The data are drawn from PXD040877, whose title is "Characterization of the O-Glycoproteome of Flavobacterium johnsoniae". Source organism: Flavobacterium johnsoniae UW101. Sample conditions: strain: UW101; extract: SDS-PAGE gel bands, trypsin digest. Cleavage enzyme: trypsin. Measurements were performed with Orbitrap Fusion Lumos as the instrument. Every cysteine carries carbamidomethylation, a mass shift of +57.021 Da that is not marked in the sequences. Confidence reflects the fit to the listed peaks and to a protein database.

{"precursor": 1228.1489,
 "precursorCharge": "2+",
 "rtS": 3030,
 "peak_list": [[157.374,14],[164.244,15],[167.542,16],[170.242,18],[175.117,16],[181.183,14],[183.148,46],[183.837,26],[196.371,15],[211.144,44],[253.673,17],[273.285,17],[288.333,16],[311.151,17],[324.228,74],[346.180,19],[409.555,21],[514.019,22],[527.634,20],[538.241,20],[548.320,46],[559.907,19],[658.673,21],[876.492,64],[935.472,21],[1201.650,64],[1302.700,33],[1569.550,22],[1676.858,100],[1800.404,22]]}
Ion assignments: 175.117 (y1+ +R), 548.320 (y4+ +PYL), 1201.650 (y10+), 1302.700 (y11+ +T), 1676.858 (y14+ +PNY), 211.144 (b2+ +PI), 324.228 (b3+ +L), 876.492 (b9+), 183.148 (a2+)
Peptide matches:
1. PILVGNANPNYTPLDQISPYLR, probability 0.90
Precursor error: -3.0 ppm
Share of listed intensity explained: 55%
Cleavages seen: 8 of 21
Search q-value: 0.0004
Neutral mass: 2454.283 Da
Order not shown by the fragments: P1-I2, V4-N8, N10-Y11, P13-S18, P19-L21